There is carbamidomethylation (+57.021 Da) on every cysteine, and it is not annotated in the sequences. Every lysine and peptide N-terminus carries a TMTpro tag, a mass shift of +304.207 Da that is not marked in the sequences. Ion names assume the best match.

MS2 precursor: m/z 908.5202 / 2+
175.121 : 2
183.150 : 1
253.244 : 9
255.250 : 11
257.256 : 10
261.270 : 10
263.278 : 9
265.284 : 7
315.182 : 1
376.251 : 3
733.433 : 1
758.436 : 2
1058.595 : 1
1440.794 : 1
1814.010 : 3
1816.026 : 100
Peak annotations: [(175.121, "y1 +R"), (733.433, "y7"), (1058.595, "y10 +PID"), (1440.794, "y14"), (376.251, "b1 +A"), (758.436, "b5"), (1816.026, "parent")]
Assignment: APEGVPIDAIIFGGR (90%)
Modifications: only the fixed ones
Elemental formula: C77[13C]7H135N19[15N]2O23
Theoretical neutral mass: 1815.0215 Da
Bond coverage: 4 of 14
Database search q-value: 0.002
Neutral mass: 1815.026 Da
Specificity: one end was not made by the enzyme
Stretches of unproven order: P2-V5, P6-D8, A9-G14

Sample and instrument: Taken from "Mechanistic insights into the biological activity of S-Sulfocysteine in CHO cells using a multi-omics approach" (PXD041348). organism=Cricetulus griseus. Sample details: run type: fraction series; strain: CHO-K1 GS; material: cells; extract: tryptic peptides, high pH reversed-phase fraction; fraction: fraction 3. The digesting enzyme was trypsin. The instrument used was timsTOF Pro.